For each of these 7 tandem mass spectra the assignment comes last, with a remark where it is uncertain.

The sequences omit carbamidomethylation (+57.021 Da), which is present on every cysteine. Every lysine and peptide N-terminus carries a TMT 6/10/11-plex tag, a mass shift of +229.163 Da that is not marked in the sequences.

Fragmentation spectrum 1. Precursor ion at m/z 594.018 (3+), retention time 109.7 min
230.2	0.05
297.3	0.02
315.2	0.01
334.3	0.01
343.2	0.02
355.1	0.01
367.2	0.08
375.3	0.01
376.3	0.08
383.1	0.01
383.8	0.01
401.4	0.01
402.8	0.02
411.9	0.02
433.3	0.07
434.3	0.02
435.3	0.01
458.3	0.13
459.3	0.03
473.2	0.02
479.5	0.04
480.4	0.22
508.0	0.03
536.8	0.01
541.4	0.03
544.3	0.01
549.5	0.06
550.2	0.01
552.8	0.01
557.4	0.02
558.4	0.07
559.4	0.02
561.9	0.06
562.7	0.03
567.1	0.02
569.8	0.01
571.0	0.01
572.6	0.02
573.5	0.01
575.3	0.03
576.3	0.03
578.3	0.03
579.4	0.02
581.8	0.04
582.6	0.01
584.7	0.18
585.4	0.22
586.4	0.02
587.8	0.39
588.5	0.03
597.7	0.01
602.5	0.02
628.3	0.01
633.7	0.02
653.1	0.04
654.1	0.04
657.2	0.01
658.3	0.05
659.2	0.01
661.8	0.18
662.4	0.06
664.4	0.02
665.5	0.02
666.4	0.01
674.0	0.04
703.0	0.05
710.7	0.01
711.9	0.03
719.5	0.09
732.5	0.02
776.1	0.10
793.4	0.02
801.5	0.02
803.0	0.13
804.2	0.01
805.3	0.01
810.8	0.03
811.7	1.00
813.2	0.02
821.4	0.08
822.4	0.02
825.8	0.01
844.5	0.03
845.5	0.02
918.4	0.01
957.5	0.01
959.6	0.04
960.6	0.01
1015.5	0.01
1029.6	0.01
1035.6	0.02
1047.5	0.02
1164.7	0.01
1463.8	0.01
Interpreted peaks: {"376.3": "y1 +K", "367.2": "y2(2+) +K", "959.6": "y4 +PE", "480.4": "y4(2+)", "561.9": "y5(2+) +Y", "661.8": "y7(2+) +EA", "719.5": "y8(2+) +D", "458.3": "b2 +LD", "658.3": "b4 +EA", "821.4": "b5 +Y", "703.0": "b8(2+) +PEK", "844.5": "y3-H2O", "587.8": "p-H2O(3+)", "459.3": "b2 isotope", "659.2": "b4 isotope", "822.4": "b5 isotope", "845.5": "y3-H2O isotope", "960.6": "y4 isotope"}
Ranking:
1) LDEAYPEKK, probability 99%
Cleavages seen: 6 of 8; Protein's organism: Rattus norvegicus

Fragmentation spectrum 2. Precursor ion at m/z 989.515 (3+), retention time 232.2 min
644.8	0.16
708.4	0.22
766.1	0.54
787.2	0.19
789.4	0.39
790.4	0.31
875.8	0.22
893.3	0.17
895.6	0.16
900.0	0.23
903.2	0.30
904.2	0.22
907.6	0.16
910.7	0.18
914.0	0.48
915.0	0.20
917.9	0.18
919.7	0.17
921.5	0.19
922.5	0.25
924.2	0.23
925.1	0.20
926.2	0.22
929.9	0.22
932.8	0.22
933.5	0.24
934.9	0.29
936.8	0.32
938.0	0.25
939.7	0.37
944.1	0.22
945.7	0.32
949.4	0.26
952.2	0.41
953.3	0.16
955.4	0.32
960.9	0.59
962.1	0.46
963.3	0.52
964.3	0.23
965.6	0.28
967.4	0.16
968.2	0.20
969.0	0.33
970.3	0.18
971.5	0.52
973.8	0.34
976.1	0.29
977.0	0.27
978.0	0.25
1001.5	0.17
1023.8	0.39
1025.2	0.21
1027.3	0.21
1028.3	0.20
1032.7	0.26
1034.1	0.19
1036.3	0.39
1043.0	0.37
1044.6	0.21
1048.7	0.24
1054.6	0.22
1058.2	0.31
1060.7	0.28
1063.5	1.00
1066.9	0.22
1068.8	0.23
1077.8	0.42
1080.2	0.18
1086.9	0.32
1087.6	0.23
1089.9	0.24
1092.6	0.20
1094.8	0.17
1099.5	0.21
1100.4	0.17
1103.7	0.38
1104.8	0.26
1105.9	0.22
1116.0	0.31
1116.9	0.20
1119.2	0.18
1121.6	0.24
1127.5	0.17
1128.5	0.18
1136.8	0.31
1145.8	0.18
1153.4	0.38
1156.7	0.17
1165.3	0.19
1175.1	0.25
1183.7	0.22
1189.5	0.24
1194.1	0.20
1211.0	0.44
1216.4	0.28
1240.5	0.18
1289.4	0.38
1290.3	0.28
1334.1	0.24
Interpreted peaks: {"1103.7": "y10", "766.1": "b11(2+)", "932.8": "b14(2+) +GYL", "976.1": "b15(2+) +S", "1032.7": "b16(2+) +L", "1153.4": "b18(2+) +LQ", "1211.0": "b19(2+) +D", "1156.7": "b8-H2O", "1104.8": "y10 isotope"}
Ranking:
1) RN(+0.98)DFQLIGIQDGYLSLLQDSGEVR, probability 50%
2) RNDFQLIGIQ(+0.98)DGYLSLLQDSGEVR, probability 15%
3) R(+0.98)NDFQLIGIQDGYLSLLQDSGEVR, probability 10%
4) RNDFQ(+0.98)LIGIQDGYLSLLQDSGEVR, probability 10%
Same sequence; the site is what is uncertain.

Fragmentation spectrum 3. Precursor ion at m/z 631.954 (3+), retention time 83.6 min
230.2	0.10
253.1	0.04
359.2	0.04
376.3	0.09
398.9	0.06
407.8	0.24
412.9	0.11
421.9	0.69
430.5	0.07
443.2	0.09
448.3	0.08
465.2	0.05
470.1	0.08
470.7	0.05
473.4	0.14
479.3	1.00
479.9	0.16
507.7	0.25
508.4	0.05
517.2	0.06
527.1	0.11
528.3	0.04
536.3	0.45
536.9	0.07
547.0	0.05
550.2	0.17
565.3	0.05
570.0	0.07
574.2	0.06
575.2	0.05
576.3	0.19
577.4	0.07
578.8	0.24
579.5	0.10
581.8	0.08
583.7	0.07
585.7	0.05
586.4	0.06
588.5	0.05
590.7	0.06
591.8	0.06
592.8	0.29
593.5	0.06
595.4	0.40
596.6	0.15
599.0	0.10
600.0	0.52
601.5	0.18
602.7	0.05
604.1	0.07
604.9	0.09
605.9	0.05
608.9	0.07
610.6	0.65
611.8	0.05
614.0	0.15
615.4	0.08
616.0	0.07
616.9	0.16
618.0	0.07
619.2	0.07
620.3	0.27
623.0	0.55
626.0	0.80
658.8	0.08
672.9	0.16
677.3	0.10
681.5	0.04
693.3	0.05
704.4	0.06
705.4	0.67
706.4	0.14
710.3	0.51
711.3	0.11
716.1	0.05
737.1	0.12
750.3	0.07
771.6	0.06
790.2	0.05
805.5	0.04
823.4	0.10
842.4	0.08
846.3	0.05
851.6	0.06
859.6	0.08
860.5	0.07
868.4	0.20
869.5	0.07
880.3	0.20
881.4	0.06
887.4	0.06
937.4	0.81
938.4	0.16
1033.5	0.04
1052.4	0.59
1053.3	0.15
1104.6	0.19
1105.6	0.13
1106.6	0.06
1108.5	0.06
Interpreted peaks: {"550.2": "y4", "710.3": "y5 +C", "823.4": "y6 +L", "880.3": "y7 +G", "937.4": "y8 +G", "1052.4": "y9 +D", "595.4": "y10(2+) +H", "448.3": "b2 +AF", "576.3": "b3 +Q", "705.4": "b4 +E", "842.4": "b5 +H", "421.9": "b5(2+)", "479.3": "b6(2+) +D", "507.7": "b7(2+) +G", "536.3": "b8(2+) +G", "592.8": "b9(2+) +L", "672.9": "b10(2+) +C", "737.1": "b11(2+) +Q", "677.3": "a4", "527.1": "y9(2+) or b8-H2O(2+)", "626.0": "p-H2O(3+)", "577.4": "b3 isotope", "706.4": "b4 isotope", "711.3": "y5 isotope", "881.4": "y7 isotope", "938.4": "y8 isotope", "1053.3": "y9 isotope"}
Ranking:
1) AFQEHDGGLCQSCR, probability 99%
Cleavages seen: 10 of 13; Protein's organism: Rattus norvegicus

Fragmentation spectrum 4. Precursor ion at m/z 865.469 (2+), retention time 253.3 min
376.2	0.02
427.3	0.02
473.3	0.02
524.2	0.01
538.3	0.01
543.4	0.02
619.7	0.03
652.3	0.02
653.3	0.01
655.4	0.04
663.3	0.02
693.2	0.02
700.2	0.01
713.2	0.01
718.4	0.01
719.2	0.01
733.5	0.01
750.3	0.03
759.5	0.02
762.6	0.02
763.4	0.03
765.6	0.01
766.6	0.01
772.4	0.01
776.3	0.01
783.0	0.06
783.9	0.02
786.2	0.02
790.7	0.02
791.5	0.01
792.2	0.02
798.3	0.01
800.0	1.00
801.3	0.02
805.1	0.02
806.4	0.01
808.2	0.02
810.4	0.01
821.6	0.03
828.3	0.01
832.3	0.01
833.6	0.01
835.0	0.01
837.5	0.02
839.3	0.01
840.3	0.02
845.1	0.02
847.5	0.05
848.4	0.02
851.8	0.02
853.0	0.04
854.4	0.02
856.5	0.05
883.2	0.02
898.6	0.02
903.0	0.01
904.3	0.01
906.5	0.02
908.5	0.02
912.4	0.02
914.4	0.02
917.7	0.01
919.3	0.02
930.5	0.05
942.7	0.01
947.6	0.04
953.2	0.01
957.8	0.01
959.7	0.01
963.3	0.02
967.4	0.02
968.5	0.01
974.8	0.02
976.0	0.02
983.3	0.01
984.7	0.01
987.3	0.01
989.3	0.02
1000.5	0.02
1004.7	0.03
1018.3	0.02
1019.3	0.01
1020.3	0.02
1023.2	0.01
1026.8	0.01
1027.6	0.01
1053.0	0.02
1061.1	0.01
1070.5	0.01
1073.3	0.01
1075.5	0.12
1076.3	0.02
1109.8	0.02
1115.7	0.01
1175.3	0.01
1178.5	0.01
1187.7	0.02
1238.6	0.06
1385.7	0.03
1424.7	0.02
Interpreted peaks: {"655.4": "y5", "930.5": "y8 +FGA", "1187.7": "y11 +TGV", "947.6": "b7", "1004.7": "b8 +G", "1075.5": "b9 +A", "1238.6": "b10 +Y", "1385.7": "b11 +F", "856.5": "p-H2O(2+)"}
Ranking:
1) ALETGVFGAYFNVL, probability 99%
Cleavages seen: 7 of 13; Protein's organism: Rattus norvegicus

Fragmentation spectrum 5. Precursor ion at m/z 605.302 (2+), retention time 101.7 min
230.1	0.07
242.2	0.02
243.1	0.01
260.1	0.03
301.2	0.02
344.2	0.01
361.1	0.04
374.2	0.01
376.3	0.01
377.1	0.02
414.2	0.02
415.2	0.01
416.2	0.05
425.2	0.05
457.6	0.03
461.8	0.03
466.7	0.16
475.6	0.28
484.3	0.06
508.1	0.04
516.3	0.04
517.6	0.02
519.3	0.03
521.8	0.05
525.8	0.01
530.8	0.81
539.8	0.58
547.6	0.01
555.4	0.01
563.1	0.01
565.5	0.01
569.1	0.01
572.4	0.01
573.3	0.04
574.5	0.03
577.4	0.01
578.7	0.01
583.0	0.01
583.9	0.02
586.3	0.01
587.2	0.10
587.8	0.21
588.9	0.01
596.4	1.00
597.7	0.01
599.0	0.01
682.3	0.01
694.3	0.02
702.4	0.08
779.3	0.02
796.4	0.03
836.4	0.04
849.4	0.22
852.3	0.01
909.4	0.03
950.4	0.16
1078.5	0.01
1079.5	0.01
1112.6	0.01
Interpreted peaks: {"260.1": "y2 +QL", "361.1": "y3 +T", "508.1": "y4 +M(+15.99)", "694.3": "y6 +GE", "909.4": "y9 +GGT", "301.2": "b1 +A", "516.3": "b4 +GGT", "573.3": "b5 +G", "702.4": "b6 +E", "849.4": "b7 +M(+15.99)", "950.4": "b8 +T", "242.2": "y2-H2O", "596.4": "p-H2O(2+)"}
Ranking:
1) AGGTGEM(+15.99)TQL, probability 99%
Cleavages seen: 6 of 9; Protein's organism: Rattus norvegicus

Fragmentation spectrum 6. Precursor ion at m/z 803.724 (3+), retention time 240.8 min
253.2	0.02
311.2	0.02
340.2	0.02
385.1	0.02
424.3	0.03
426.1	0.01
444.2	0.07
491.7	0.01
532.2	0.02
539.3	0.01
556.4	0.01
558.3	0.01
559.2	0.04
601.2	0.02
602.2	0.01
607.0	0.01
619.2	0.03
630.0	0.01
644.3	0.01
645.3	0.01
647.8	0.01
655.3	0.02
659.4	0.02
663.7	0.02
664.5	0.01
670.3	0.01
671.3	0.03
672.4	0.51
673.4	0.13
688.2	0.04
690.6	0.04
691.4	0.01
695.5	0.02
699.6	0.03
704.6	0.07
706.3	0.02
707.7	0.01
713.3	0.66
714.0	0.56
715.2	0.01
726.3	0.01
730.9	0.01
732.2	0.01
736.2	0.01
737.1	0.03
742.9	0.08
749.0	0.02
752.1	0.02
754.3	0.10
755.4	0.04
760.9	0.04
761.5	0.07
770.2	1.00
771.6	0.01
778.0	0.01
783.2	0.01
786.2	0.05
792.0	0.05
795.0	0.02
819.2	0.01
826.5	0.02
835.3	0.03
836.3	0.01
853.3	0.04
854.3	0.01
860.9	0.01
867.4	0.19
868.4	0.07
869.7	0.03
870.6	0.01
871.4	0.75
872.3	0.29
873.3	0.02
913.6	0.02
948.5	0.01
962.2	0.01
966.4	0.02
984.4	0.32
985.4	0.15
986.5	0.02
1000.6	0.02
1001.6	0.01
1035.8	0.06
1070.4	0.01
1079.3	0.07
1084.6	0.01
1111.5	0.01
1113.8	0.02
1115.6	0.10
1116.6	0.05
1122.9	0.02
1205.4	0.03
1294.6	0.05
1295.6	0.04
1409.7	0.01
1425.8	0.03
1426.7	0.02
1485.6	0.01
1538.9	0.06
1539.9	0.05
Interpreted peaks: {"871.4": "y8", "984.4": "y9 +I", "1294.6": "y12 +PNV", "559.2": "b3 +SLE", "672.4": "b4 +I", "913.6": "b7 +PGS", "1000.6": "b8 +S", "1115.6": "b9 +D", "1425.8": "b12 +PNV", "713.3": "b12(2+)", "1538.9": "b13 +I", "770.2": "b13(2+)", "853.3": "y8-H2O", "867.4": "b15-H2O(2+) or b15-NH3(2+)", "673.4": "b4 isotope", "854.3": "y8-H2O isotope", "872.3": "y8 isotope", "985.4": "y9 isotope", "1001.6": "b8 isotope", "1116.6": "b9 isotope", "1295.6": "y12 isotope", "1426.7": "b12 isotope", "1539.9": "b13 isotope"}
Ranking:
1) SLEIPGSSDPNVIPDGDFSSF, probability 99%
Cleavages seen: 7 of 20

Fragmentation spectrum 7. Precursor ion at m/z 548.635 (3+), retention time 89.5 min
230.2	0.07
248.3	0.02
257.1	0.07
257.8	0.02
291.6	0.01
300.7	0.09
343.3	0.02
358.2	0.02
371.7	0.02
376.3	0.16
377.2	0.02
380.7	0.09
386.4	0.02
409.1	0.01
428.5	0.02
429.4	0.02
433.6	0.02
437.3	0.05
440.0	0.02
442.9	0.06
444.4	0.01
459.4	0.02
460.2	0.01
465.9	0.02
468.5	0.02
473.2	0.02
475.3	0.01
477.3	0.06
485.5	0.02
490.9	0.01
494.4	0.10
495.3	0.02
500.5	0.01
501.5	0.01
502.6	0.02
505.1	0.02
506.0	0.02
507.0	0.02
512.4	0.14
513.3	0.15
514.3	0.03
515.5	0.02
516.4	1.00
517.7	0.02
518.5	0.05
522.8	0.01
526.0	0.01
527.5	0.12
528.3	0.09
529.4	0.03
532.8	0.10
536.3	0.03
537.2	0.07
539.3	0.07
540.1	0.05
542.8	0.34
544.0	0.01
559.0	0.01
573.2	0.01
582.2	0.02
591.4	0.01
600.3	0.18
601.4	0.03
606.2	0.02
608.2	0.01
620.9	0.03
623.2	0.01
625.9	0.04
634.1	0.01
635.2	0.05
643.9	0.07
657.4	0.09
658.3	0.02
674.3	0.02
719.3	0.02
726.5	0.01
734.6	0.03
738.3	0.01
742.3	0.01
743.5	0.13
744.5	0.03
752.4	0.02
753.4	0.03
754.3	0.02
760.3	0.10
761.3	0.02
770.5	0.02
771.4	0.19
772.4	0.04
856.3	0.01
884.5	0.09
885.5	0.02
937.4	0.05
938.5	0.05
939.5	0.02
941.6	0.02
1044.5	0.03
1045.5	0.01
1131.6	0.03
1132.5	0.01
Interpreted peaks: {"376.3": "y1 +K", "513.3": "y2 +H", "257.1": "y2(2+)", "600.3": "y3 +S", "300.7": "y3(2+)", "760.3": "y4 +C", "380.7": "y4(2+)", "437.3": "y5(2+) +L", "494.4": "y6(2+) +N", "643.9": "y9(2+) +AVE", "657.4": "b4", "771.4": "b5 +N", "884.5": "b6 +L", "442.9": "b6(2+)", "1044.5": "b7 +C", "1131.6": "b8 +S", "753.4": "b5-H2O", "542.8": "p-H2O(3+)", "514.3": "y2 isotope", "601.4": "y3 isotope", "658.3": "b4 isotope", "754.3": "b5-H2O isotope", "761.3": "y4 isotope", "772.4": "b5 isotope", "885.5": "b6 isotope", "1045.5": "b7 isotope", "1132.5": "b8 isotope"}
Ranking:
1) QAVENLCSHK, probability 99%
Cleavages seen: 7 of 9; Protein's organism: Rattus norvegicus

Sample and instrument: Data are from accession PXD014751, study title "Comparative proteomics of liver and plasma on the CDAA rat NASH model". The sample was obtained from Rattus norvegicus. Experimental condition: strain: Han Wistar (RjHan:WI); time: 12 weeks on diet; diet: CDAA and CSAA animals mixed in one TMT plex. Protease used: trypsin. Tandem mass spectra were obtained on Orbitrap Fusion Lumos by means of CID fragmentation. Low-resolution MS/MS; allow 0.5 m/z on fragment masses.